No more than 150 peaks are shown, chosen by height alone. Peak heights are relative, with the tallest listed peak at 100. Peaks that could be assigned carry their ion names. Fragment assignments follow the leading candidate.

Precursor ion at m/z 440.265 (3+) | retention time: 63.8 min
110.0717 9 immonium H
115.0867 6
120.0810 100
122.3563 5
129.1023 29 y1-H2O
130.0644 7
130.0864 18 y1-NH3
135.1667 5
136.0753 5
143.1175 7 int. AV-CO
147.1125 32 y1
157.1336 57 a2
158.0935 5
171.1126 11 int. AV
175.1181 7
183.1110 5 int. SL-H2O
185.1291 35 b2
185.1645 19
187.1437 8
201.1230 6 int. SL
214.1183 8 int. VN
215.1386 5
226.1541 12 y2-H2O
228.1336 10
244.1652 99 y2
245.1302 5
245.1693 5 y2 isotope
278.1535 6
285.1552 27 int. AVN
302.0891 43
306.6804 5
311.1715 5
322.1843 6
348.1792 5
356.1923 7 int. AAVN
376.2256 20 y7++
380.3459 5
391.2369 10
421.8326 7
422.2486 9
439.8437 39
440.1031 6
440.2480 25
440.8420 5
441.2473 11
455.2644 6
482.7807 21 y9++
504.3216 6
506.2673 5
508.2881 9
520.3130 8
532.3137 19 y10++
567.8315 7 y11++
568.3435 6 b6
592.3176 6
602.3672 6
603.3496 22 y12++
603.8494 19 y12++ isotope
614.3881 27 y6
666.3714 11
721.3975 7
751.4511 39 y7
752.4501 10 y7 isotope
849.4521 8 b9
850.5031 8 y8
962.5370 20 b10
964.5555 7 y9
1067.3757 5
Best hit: IAAVNVHGSLLPK (high)
Modifications: none | Backbone bonds with an ion: 11 of 12 | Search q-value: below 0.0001

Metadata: Proteins were digested with trypsin. Instrument: Q Exactive HF; fragmentation: HCD.